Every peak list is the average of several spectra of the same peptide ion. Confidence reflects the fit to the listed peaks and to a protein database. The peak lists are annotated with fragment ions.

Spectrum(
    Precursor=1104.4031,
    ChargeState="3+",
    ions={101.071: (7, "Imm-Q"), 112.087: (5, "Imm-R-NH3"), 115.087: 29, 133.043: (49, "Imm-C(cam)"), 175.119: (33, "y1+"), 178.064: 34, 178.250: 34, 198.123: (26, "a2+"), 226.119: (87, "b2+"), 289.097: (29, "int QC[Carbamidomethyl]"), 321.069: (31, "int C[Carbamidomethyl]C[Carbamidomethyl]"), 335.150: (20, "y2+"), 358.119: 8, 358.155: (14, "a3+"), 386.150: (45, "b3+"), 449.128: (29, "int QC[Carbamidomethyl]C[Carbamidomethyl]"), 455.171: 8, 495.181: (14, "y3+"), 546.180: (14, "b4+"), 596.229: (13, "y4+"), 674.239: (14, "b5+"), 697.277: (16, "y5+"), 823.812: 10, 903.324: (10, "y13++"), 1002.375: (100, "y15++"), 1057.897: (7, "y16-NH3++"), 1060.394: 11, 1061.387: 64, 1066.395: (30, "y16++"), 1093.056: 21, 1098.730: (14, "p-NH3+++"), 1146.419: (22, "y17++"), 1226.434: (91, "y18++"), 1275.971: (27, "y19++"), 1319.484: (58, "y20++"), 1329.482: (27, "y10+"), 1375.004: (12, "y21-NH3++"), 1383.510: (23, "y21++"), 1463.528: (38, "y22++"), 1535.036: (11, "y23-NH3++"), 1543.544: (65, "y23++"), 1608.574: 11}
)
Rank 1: PQC[Carbamidomethyl]C[Carbamidomethyl]QSVC[Carbamidomethyl]C[Carbamidomethyl]QPTC[Carbamidomethyl]C[Carbamidomethyl]RPSC[Carbamidomethyl]C[Carbamidomethyl]QTTC[Carbamidomethyl]C[Carbamidomethyl]R
Probability correct: 99%
Other contenders: nothing close
Elemental formula: C120H199N45O45S10 | Theoretical neutral mass: 3310.1874 Da | Explained intensity: 81% | Bond coverage: 16 of 24 | Protein's organism: Homo sapiens | Order not shown by the fragments: P1-Q2, P11-T12, C13-R15, P16-Q20

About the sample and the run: Organism(s): Homo sapiens. Frag. method: HCD.